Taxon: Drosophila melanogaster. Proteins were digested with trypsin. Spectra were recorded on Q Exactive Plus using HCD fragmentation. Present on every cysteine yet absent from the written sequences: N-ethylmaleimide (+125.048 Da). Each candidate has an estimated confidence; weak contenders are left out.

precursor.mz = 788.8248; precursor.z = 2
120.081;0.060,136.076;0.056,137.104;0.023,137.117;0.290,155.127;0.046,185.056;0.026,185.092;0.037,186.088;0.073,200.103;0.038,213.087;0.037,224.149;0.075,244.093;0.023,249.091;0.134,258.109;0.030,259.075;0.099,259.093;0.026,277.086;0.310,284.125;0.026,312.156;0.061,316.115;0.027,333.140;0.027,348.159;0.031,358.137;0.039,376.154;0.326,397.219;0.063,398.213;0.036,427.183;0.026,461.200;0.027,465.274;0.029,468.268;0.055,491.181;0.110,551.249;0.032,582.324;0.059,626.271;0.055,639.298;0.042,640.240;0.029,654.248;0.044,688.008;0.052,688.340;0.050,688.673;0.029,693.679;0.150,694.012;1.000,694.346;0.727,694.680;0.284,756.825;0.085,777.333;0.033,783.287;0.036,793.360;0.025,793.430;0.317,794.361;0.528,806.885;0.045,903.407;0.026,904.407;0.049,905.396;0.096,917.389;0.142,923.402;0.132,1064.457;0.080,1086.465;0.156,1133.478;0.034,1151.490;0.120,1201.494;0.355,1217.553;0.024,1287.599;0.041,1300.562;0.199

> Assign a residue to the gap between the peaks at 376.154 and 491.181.
Here the gap is 115.027, a match for aspartate (D) with its residue mass of 115.027.

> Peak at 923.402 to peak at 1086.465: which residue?
The peaks are 163.063 apart, matching tyrosine (Y) with residue mass 163.063.

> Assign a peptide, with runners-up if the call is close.
M(+15.99)EVDYEPACNEK(+8.01)
Chance of being right: 99%

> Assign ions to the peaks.
794.36 is y(6), 1201.49 is y(9), 376.15 is b(3), 277.09 is b(2), 137.12 is y(1)-H2O, 1300.56 is y(10), 1086.47 is y(8), 249.09 is a(2), 923.40 is y(7), 491.18 is b(4), 259.08 is b(2)-H2O, 905.40 is y(7)-H2O, 756.83 is precursor-CH4SO²⁺, 312.16 is b(3)-CH4SO, 136.08 is imm. Y, 626.27 is y(4), 155.13 is y(1), 654.25 is b(5), 213.09 is b(2)-CH4SO, 783.29 is b(6), 398.21 is y(3), 777.33 is y(6)-NH3, 348.16 is a(3), 640.24 is int. PACNE, 461.20 is int. YEPA, 427.18 is b(4)-CH4SO

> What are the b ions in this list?
b2, b3, b4, b5 and b6.